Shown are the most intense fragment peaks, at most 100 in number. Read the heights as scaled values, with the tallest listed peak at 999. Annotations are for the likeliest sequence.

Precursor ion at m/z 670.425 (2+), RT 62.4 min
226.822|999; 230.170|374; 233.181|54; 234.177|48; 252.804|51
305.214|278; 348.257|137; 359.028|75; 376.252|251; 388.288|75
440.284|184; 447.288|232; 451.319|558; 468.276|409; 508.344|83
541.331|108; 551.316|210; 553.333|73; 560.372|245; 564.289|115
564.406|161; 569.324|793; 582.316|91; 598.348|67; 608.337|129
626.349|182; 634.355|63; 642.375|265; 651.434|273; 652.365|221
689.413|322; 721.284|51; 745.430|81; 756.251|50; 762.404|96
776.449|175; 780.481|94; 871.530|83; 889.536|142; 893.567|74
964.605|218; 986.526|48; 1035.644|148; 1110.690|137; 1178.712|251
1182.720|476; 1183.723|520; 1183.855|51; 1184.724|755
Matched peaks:
y(1)	451.32
y(2)	564.41
y(3)	651.43
y(4)	780.48
y(5)	893.57
y(6)	964.61
b(1)	376.25
b(2)	447.29
b(3)	560.37
b(4)	689.41
b(5)	776.45
b(6)	889.54
b(6)-H2O	871.53
a(1)	348.26
tag ion	305.21
Interpretation: [TMTpro]-AALESLK[TMTpro]
Chance of being right: 0.99
Modified residues: a TMTpro tag on the N-terminus and a TMTpro tag on K7
Formula: C48[13C]14H108N10[15N]4O17
Share of listed intensity explained: 31%
Bond coverage: 6 of 6
Observed mass: 1338.835 Da
Residues whose order the peaks leave open: none

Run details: The peptides come from proteins digested with trypsin. Tandem mass spectra were obtained on Orbitrap Fusion Lumos.